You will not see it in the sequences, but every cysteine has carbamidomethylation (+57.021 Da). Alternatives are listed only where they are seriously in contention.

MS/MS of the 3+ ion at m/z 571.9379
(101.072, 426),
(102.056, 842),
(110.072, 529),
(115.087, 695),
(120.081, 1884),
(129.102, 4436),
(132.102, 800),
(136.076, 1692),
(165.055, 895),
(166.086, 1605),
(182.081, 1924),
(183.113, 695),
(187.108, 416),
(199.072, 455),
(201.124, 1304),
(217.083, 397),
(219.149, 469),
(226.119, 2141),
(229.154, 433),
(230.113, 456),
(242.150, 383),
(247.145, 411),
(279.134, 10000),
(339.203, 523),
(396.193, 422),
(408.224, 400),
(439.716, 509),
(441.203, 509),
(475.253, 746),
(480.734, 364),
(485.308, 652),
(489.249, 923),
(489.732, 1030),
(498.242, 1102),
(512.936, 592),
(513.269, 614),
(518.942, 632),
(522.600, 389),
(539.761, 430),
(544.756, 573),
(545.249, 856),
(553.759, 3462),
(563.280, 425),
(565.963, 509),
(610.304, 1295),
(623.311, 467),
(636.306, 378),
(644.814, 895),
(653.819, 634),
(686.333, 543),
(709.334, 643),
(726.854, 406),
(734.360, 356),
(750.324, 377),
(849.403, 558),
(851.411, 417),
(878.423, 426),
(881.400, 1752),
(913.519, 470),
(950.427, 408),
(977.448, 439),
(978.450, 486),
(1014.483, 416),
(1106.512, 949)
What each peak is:
m/z 182.081: y1
m/z 279.134: y2
m/z 623.311: b5
m/z 881.400: b7
m/z 441.203: b7(2+)
m/z 978.450: b8
m/z 489.732: b8(2+)
m/z 1106.512: b9
m/z 553.759: b9(2+)
m/z 610.304: b10(2+)
m/z 653.819: b11(2+)
m/z 339.203: b3-H2O
m/z 544.756: b9-H2O(2+)
m/z 545.249: b9-NH3(2+)
m/z 644.814: b11-H2O(2+)
m/z 709.334: b12-H2O(2+)
m/z 183.113: LS-H2O internal
m/z 199.072: SE-H2O internal
m/z 201.124: LS internal
m/z 217.083: SE internal
m/z 226.119: PQ internal
m/z 242.150: QL internal
m/z 101.072: imm. Q
m/z 102.056: imm. E
m/z 110.072: imm. H
m/z 136.076: imm. Y
Shortlist:
  KLDHEEEPQLSEPY, probability 0.99
Mods: none
Molecular formula: C75H112N18O28
Calculated monoisotopic mass: 1712.7893 Da
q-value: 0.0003
Protein match: Ganglioside-induced differentiation-associated protein 1-like 1 (GDAP1L1, Q96MZ0)
Protein's organism: Homo sapiens
Observed mass: 1712.792 Da

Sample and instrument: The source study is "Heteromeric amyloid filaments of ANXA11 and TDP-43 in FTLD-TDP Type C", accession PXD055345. Sampled organism(s): Homo sapiens. Sarkosyl-insoluble filaments, HFIP disassembly, urea, reduction/alkylation, chymotrypsin digestion, STAGE-tip fractionation (5-60% MeCN), nanoLC C18, Q Exactive Plus, DDA top15. Recorded for this sample: material: prefrontal cortex, sarkosyl-insoluble filament extract; clinical group: FTLD-TDP type C; extract: sarkosyl-insoluble, chymotrypsin digest; fraction: 1. Digestion: chymotrypsin. Run on Q Exactive Plus, fragmented with HCD.